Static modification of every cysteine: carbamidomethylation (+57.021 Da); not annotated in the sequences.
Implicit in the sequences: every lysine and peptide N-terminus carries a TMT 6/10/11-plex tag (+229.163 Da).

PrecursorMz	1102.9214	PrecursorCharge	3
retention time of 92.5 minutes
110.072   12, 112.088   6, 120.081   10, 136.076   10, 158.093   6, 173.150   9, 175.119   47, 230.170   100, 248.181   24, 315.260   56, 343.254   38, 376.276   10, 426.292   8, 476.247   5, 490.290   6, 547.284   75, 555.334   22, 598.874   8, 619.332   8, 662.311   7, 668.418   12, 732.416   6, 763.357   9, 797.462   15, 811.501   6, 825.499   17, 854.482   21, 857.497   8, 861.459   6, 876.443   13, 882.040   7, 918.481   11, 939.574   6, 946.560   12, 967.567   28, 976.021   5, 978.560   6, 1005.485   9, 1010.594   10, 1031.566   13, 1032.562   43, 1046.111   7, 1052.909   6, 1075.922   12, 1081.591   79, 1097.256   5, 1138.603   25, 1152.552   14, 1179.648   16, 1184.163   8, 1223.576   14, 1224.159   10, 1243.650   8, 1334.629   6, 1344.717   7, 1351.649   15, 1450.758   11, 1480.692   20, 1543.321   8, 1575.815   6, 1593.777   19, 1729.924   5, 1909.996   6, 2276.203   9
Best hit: IM[Oxidation]EIEGLPDLKLEQAFELTDATAER
Assignment confidence: 99%
Lower-ranked matches: -
Theoretical neutral mass: 3305.7471 Da | Precursor mass error: -1.4 ppm | Matched intensity: 79% | Bond coverage: 20 of 24 | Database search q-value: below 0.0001 | Protein: Aconitate hydratase B (Synpcc7942_0903, Q31PT6) | Species: Synechococcus elongatus | Residues whose order the peaks leave open: P8-D9, Q14-A15, T22-E24
Assignments: 112.088: immonium R-NH3 | 120.081: immonium F | 158.093: y(1)-NH3 | 175.119: y(1) | 230.170: tag ion | 315.260: a(1) | 343.254: b(1) | 426.292: b(2)-CH4SO | 476.247: y(4) | 490.290: b(2) | 547.284: y(5) | 555.334: b(3)-CH4SO | 619.332: b(3) | 662.311: y(6) | 668.418: b(4)-CH4SO | 732.416: b(4) | 763.357: y(7) | 797.462: b(5)-CH4SO | 854.482: b(6)-CH4SO | 857.497: b(11)²⁺ | 861.459: b(5) | 876.443: y(8) | 918.481: b(6) | 967.567: b(7)-CH4SO | 976.021: y(15)²⁺ | 978.560: b(13)²⁺ | 1005.485: y(9) | 1031.566: b(7) | 1032.562: y(16)²⁺ | 1081.591: parent-CH4SO³⁺ | 1097.256: parent-NH3³⁺ | 1138.603: y(18)²⁺ | 1152.552: y(10) | 1179.648: b(9)-CH4SO | 1243.650: b(9) | 1334.629: y(12)-NH3 | 1344.717: y(22)²⁺ | 1351.649: y(12) | 1480.692: y(13) | 1593.777: y(14) | 2276.203: y(18)

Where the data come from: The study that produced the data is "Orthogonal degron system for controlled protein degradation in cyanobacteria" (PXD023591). The sample originates from Synechococcus elongatus PCC 7942 = FACHB-805. Experimental condition: strain: PCC 7942; method: TMT labelling, nanoLC-MS/MS Q Exactive HF-X, HCD DDA; mixed conditions: uninduced, 2 h induced, 4 h induced degron system (3 replicates each). Protease used: trypsin.